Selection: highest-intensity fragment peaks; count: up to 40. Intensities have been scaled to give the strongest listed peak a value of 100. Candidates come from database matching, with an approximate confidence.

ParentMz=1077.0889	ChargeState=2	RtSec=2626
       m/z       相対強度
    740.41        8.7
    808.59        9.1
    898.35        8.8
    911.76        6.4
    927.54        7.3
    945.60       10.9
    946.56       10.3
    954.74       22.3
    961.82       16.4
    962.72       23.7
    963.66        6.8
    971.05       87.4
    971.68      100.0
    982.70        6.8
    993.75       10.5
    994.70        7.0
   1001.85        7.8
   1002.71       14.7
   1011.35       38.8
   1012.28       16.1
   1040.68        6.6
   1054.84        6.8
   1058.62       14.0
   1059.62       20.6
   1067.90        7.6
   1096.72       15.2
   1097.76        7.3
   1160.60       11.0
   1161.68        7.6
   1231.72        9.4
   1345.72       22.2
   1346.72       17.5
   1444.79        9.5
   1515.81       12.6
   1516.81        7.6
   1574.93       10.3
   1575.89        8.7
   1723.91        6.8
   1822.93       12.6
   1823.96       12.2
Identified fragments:
m/z 971.05: y19^2
m/z 1011.35: b20^2
m/z 1345.72: y13
m/z 1346.72: y13 isotope
m/z 1822.93: b18
m/z 1515.81: y15
m/z 1823.96: b18 isotope
m/z 1160.60: y11
m/z 1444.79: y14
m/z 1231.72: y12
m/z 808.59: b8
m/z 1161.68: y11 isotope
m/z 1516.81: y15 isotope
m/z 1723.91: b17
Leading candidate: VIPNTLAVNAAQDSTDLVAKL
Estimated confidence: 99%
Other candidates: -
Modifications: none | Chemical formula: C94H161N25O32 | Calculated mass: 2152.1739 Da | Precursor mass error: -5.0 ppm | Matched intensity: 41% | Cleavages seen: 9 of 20 | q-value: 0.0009 | Precursor neutral mass: 2152.163 Da | Stretches of unproven order: V1-I2, P3-L6, A11-L17, A19-K20

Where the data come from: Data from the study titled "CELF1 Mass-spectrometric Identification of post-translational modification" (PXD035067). Species: Homo sapiens. The sample: strain: MCF-10A; material: cells, GFP-CELF1 immunoprecipitate gel band; genotype: overexpression of GFP-tagged wild-type CELF1; extract: chymotrypsin digest. The proteins underwent chymotrypsin digestion. The instrument in this experiment was Orbitrap Fusion Lumos; ions were fragmented by CID. Fragment masses are of low resolution, good to about 0.5 m/z.